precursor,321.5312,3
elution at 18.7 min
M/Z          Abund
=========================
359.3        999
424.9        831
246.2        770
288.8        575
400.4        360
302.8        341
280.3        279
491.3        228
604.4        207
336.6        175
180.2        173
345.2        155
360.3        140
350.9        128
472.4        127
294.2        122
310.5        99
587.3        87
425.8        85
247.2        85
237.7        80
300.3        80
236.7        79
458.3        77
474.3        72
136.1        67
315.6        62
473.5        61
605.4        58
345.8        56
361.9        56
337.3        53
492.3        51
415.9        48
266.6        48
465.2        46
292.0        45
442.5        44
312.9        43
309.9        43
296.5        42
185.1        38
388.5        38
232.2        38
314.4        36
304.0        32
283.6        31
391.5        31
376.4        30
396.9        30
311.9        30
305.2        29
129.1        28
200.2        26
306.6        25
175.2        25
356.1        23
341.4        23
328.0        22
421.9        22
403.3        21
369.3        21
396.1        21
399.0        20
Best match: YKAQLLAR
Reliability: 0.50
Could also be: YKAQILAR (0.50)
The I/L forms fit the peaks equally well.
Neutral mass: 961.572 Da
Peaks accounted for for the leading candidate: 175.2 is y(1) +R, 246.2 is y(2) +A, 359.3 is y(3) +L, 180.2 is y(3)++, 472.4 is y(4) +L, 236.7 is y(4)++, 336.6 is y(6)++ +AQ, 400.4 is y(7)++ +K, 491.3 is b(4), 604.4 is b(5) +L, 302.8 is b(5)++, 345.2 is b(3)-H2O, 587.3 is b(5)-NH3, 360.3 is y(3) M+1, 492.3 is b(4) M+1, 605.4 is b(5) M+1

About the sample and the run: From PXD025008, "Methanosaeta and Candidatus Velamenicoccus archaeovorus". Sample conditions: run type: fraction series; organism: Methanosaeta and Candidatus Velamenicoccus archaeovorus (enrichment culture); material: cells; medium: methanogenic medium with limonene as carbon source; fraction: gel slice 10. Protease used: trypsin. Mass spectrometer LTQ Orbitrap Velos, fragmentation CID. Expect fragment mass errors of up to 0.5 m/z.